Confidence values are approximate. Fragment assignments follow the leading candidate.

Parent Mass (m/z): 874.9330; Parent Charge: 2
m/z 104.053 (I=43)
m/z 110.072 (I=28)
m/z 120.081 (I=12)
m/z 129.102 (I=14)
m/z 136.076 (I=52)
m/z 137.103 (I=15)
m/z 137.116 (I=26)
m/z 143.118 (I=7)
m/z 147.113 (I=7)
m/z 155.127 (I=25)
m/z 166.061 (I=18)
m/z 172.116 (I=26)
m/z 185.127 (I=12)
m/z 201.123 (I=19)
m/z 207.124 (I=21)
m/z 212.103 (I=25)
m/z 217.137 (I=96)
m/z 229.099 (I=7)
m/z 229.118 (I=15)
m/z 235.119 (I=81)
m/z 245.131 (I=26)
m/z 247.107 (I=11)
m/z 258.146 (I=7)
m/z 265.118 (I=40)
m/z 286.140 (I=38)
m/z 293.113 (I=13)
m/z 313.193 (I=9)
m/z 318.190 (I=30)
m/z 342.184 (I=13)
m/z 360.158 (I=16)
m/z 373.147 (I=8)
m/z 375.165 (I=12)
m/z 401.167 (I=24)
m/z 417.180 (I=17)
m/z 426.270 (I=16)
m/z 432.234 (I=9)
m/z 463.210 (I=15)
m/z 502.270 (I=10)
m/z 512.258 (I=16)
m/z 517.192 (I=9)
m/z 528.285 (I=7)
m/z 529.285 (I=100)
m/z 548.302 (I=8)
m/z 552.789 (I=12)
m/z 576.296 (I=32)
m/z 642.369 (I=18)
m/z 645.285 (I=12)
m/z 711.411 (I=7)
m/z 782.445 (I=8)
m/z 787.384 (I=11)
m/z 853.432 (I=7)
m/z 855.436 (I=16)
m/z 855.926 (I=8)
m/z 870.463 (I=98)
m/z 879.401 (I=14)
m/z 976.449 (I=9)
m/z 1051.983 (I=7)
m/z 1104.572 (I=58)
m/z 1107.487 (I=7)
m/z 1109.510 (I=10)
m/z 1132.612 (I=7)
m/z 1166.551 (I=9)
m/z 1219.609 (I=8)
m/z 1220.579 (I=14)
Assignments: y1 +K[Label:13C(6)15N(2)] 155.13, y2 +Y 318.19, y3 +N 432.23, y4 +P 529.29, y5 +L 642.37, y7 +PM 870.46, y9 +PH 1104.57, y9 2+ 552.79, y10 +D 1219.61, b2 +ML 245.13, b3 +D 360.16, b4 +G 417.18, b6 +LD 645.29, b8 +PH 879.40, b9 +P 976.45, b10 +M 1107.49, b11 +L 1220.58, y1-H2O 137.12, y7-NH3 853.43, b5-H2O 512.26, a2 217.14, internal LD-CO 201.12, internal PH-CO 207.12, internal PN 212.10, internal PM 229.10, internal LD 229.12, internal PH 235.12, internal LDG 286.14, internal PML 342.18, internal PNY 375.17, internal DGLD 401.17, internal PHPM 463.21, internal PHPML 576.30, M immonium 104.05, H immonium 110.07, Y immonium 136.08
Call: MLDGLDPHPMLPNYK[Label:13C(6)15N(2)] (99%)
Modified residues: a heavy SILAC label on K15
Formula: C72[13C]6H121N17[15N]2O22S2
Monoisotopic mass: 1747.8517 Da
Mass error: -0.1 ppm
Explained intensity: 76%
Cleavages seen: 12 of 14
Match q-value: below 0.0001
Protein's organism: Homo sapiens
Order not fixed by the main ion series: M1-L2, P7-H8

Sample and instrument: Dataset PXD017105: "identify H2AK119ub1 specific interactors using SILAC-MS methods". organism=Homo sapiens. Experimental condition: strain: HEK293T; material: nuclear extract pull-down; extract: mononucleosome pull-down, in-gel digest; bait: H2AK119ub1 mononucleosome and unmodified H2A mononucleosome mixed. Digestion was done with trypsin. Which instrument and fragmentation? Q Exactive and HCD.